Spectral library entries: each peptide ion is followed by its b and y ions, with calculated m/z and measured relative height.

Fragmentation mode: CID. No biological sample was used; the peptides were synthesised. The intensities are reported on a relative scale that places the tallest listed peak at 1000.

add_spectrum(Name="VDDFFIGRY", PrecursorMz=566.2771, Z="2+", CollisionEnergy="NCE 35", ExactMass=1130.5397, mzs=[182.081,215.103,330.130,338.182,395.204,459.229,475.740,477.198,508.288,624.266,655.356,737.350,794.372,802.425,917.452,950.473,1032.479], intensities=[130,110,210,80,1000,60,370,190,700,320,700,430,40,160,300,340,50], annotation=["y1","b2","b3","y2","y3","y7^2","b8^2","b4","y4","b5","y5","b6","b7","y6","y7","b8","y8"])

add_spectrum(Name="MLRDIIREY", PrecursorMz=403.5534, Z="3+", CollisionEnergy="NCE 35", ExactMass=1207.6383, mzs=[182.081,245.132,258.634,290.658,315.176,347.200,371.718,449.768,467.225,482.764,514.289,516.260,539.306,580.309,629.344,693.393], intensities=[30,30,90,60,70,20,20,80,240,240,210,80,1000,240,100,30], annotation=["y1","b2","b4^2","y4^2","b5^2","y5^2","b6^2","b7^2","y3","y7^2","b8^2","b4","y8^2","y4","b5","y5"])

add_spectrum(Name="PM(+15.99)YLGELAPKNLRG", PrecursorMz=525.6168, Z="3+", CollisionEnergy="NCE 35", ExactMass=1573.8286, mzs=[245.095,294.185,342.711,345.224,378.230,408.159,434.772,459.267,499.293,527.804,578.264,584.346,587.362,665.878,684.415,707.307,739.395,755.452,820.391,868.536,891.428,1054.600], intensities=[90,20,330,20,80,50,390,130,20,10,10,120,60,1000,440,380,260,70,80,30,30,20], annotation=["b2","y5^2","y6^2","y3","y7^2","b3","y8^2","y4","y9^2","y10^2","b5","y11^2","y5","y12^2","y6","b6","y13^2","y7","b7","y8","b8","y10"])

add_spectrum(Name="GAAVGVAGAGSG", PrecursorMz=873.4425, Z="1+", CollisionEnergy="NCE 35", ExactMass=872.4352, mzs=[299.171,348.151,356.193,419.188,455.261,518.257,526.298,575.278,583.320,654.357,674.347,711.378,745.384,798.410,816.421], intensities=[10,10,60,180,130,50,330,260,170,910,230,550,170,1000,60], annotation=["b4","y5","b5","y6","b6","y7","b7","y8","b8","b9","y9","b10","y10","b11","y11"])

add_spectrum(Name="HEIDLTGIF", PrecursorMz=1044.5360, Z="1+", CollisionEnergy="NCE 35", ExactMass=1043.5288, mzs=[380.193,495.220,608.304,665.350,709.352,766.373,778.435,879.457], intensities=[20,80,110,20,120,230,20,1000], annotation=["b3","b4","b5","y6","b6","b7","y7","b8"])

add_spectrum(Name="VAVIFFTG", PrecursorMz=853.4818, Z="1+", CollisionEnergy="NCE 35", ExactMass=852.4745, mzs=[270.181,324.155,383.265,471.224,530.334,584.308,677.402,683.376,778.450], intensities=[20,10,50,70,300,100,1000,40,560], annotation=["b3","y3","b4","y4","b5","y5","b6","y6","b7"])

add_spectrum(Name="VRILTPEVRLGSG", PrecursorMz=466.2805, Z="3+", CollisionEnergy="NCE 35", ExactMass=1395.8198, mzs=[163.071,292.200,294.677,333.177,340.726,405.248,407.725,454.782,458.248,482.345,489.278,532.832,571.332,583.393,588.346,589.374,617.885,661.401,717.389,809.488,814.442], intensities=[20,100,40,40,40,150,1000,240,60,80,70,150,10,610,140,130,200,90,50,20,70], annotation=["y2","b5^2","y6^2","y4","b6^2","b7^2","y8^2","b8^2","y9^2","b4","y5","b9^2","y11^2","b5","y6","b10^2","b11^2","b12^2","y7","b7","y8"])

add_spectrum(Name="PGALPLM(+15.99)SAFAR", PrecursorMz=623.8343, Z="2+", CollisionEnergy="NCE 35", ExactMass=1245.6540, mzs=[226.119,339.203,393.224,436.255,454.737,464.262,511.279,549.340,551.294,575.308,696.375,698.329,811.413,854.444,908.466,1021.550,1072.550,1092.587,1149.609], intensities=[250,210,40,20,120,20,80,20,60,10,20,30,40,20,1000,60,10,20,20], annotation=["b3","b4","y3","b5","y8^2","y4","y9^2","b6","y5","y11^2","b7","y6","y7","b9","y8","y9","b11","y10","y11"])

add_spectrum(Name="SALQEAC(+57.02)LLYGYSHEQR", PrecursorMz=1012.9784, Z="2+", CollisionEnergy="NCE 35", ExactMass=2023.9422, mzs=[303.178,432.220,529.262,569.279,600.299,656.311,713.333,748.851,760.329,813.372,819.374,873.413,876.396,877.402,925.923,933.944,969.462,986.498,1039.459,1149.561,1152.543,1206.582,1265.627,1369.646,1425.658,1456.678,1496.695,1593.737,1625.738,1722.779,1753.796,1850.838], intensities=[40,50,30,130,40,400,20,40,30,70,200,100,1000,420,10,120,60,150,890,100,450,50,220,60,300,20,210,50,90,90,10,70], annotation=["y2","y3","b5","y4","b6","y5","y11^2","y12^2","b7","y13^2","y6","b8","y7","y14^2","b16^2","y15^2","y16^2","b9","y8","b10","y9","b11","y10","b12","y11","b13","y12","b14","y13","b15","y14","b16"])